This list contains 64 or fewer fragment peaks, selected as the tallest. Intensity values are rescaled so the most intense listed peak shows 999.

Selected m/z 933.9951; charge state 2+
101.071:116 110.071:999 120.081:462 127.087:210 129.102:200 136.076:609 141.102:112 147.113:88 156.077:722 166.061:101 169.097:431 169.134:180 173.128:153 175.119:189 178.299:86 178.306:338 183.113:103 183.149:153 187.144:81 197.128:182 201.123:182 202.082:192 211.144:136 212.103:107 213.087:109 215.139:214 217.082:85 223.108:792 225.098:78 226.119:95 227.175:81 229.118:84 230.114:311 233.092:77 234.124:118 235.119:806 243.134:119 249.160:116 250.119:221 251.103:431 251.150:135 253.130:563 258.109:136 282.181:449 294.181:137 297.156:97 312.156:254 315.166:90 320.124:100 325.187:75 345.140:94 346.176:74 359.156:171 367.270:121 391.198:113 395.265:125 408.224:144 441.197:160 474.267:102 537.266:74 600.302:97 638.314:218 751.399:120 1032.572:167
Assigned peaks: 223.108 a(2), 136.076 imm Y, 120.081 imm F, 282.181 int. LPA, 251.103 b(2), 638.314 y(5), 129.102 y(1)-H2O, 359.156 int. TQE, 1032.572 y(9), 408.224 y(3), 294.181 y(2), 395.265 int. LPAI, 751.399 y(6), 101.071 imm Q, 391.198 y(3)-NH3, 345.140 int. TEN, 147.113 y(1), 233.092 b(2)-H2O, 537.266 y(4), 346.176 b(3)-H2O
Best match: SYITQELPAIITENFK 0.98
Theoretical neutral mass: 1865.9775 Da
Bond coverage: 8 of 15
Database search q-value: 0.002
Protein: S-formylglutathione hydrolase (O3P69_008535, A0AAW0SKI5)
Position in protein: 154-169
Protein's organism: Scylla paramamosain
Peptide ends: one end was not made by the enzyme
Order not shown by the fragments: S1-Y2, I3-L7, P8-I10

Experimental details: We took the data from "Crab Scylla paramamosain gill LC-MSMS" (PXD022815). Sample from Scylla paramamosain. Enzyme used for proteolysis: trypsin. The peptide ions were fragmented by HCD; the mass spectrometer was Orbitrap Fusion Lumos.